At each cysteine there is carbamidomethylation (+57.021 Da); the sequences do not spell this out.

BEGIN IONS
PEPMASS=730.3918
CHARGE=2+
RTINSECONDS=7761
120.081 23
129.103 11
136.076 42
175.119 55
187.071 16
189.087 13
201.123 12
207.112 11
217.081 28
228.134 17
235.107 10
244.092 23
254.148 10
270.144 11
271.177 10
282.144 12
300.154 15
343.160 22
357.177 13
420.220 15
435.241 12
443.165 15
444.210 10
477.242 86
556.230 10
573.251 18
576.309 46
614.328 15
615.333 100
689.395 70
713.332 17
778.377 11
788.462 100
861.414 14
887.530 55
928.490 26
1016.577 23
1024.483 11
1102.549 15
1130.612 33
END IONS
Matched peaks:
m/z 175.119: y1 +R
m/z 420.220: y4 +GST
m/z 477.242: y5 +G
m/z 576.309: y6 +V
m/z 689.395: y7 +L
m/z 788.462: y8 +V
m/z 887.530: y9 +V
m/z 1016.577: y10 +E
m/z 1130.612: y11 +N
m/z 217.081: b2 +TD
m/z 444.210: b4 +IN
m/z 573.251: b5 +E
m/z 556.230: b5-NH3
m/z 189.087: a2
m/z 228.134: internal IN
m/z 244.092: internal NE
m/z 343.160: internal DIN
m/z 357.177: internal INE
Assignment: TDINEVVLVGGSTR (99%)
Mods: none
Molecular formula: C61H106N18O23
Calculated monoisotopic mass: 1458.7678 Da
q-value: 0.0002
Order not shown by the fragments: T1-D2, G11-T13

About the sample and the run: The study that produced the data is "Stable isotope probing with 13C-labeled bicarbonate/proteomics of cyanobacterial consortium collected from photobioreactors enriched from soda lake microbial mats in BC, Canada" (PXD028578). Source organism: Phormidium sp. OSCR. Proteins were proteolysed with trypsin. Acquired on Q Exactive with HCD.